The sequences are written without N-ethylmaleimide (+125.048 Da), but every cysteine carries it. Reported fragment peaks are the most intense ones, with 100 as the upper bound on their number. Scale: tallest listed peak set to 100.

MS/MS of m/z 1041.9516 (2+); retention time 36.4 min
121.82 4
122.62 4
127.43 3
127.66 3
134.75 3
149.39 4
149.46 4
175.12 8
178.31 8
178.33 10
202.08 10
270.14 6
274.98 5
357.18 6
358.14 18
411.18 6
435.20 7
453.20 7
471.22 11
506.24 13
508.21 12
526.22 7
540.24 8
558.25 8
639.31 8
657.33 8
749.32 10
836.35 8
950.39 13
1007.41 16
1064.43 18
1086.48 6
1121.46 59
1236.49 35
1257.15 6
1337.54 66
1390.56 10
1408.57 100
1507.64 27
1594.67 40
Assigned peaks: [(175.12, "y1"), (435.20, "y3"), (506.24, "y4"), (749.32, "y7"), (836.35, "y8"), (950.39, "y10"), (1007.41, "y11"), (1064.43, "y12"), (1121.46, "y13"), (1236.49, "y14"), (1337.54, "y15"), (1408.57, "y16"), (1507.64, "y17"), (1594.67, "y18"), (202.08, "b2"), (1390.56, "y16-H2O"), (358.14, "b4-H2O"), (471.22, "b5-H2O"), (558.25, "b6-H2O"), (657.33, "b7-H2O")]
Call: NSSSLSVATDGGGGGSGGEAMER - 0.99
PTMs: none; Calculated monoisotopic mass: 2081.8920 Da; Precursor mass error: -1.6 ppm; Share of listed intensity explained: 80%; Source protein: non-specific serine/threonine protein kinase (FGENESH: predicted gene_11.295, A0A0K3CLW8); Observed mass: 2081.889 Da; Residues the ladder does not order: N1-S2, S3-L5, G17-E19, M21-E22

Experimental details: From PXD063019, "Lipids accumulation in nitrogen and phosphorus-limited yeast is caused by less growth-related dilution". The study covers Yarrowia lipolytica and Rhodotorula toruloides. Conditions of this sample: strain: IFO0880; material: cells; method: label-free data-dependent acquisition, Orbitrap Fusion Lumos. Proteolysis: trypsin. Precursor fragmentation: HCD.